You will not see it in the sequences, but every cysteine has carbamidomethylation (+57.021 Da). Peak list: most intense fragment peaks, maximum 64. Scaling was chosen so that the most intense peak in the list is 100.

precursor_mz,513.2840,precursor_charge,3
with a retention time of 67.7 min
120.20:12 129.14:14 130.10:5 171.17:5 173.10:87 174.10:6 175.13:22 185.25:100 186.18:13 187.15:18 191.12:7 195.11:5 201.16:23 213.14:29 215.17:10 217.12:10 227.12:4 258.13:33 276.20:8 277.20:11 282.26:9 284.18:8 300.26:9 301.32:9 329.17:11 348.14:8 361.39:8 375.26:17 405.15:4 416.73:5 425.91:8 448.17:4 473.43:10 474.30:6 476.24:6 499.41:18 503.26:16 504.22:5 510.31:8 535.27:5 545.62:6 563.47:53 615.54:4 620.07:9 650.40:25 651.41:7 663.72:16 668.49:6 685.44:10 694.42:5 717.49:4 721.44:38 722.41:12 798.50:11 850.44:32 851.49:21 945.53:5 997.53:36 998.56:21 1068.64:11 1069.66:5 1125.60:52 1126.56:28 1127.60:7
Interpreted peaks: y1 at 175.13; y3 at 375.26; y4 at 503.26; y5 at 650.40; y6 at 721.44; y6++ at 361.39; y7 at 850.44; y7++ at 425.91; y7+++ at 284.18; y8 at 997.53; y8++ at 499.41; y9 at 1068.64; y9++ at 535.27; y10 at 1125.60; y10++ at 563.47; y11++ at 620.07; y12++ at 663.72; b2 at 213.14; b3 at 300.26; y7-H2O++ at 416.73; b2-H2O at 195.11; b3-H2O at 282.26; a2 at 185.25; imm(F) at 120.20; y4 iso1 at 504.22; y5 iso1 at 651.41; y6 iso1 at 722.41; y7 iso1 at 851.49; y8 iso1 at 998.56; y9 iso1 at 1069.66; y10 iso1 at 1126.56
Suggested sequence: IVSIGAFEAFKAER (near certain)
Modifications: none
Chemical formula: C71H112N18O20
Calculated monoisotopic mass: 1536.8300 Da
Matched intensity: 63%
Bonds covered: 11 of 13
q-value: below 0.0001
Source protein: Methoxy mycolic acid synthase 1 (MSMEG_0913, A0QQX8)
Location: 136-149
Organism: Mycolicibacterium smegmatis
Residues whose order the peaks leave open: I1-V2, A12-E13

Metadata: The specimen is from Mycolicibacterium smegmatis. Recorded for this sample: material: whole cells; medium: Middlebrook 7H9; time: mid-exponential phase (OD600 0.8); genotype: wild type. Digestion enzyme: trypsin. Acquisition was done on Orbitrap Fusion. Fragments were measured at unit resolution, so match them within 0.5 m/z.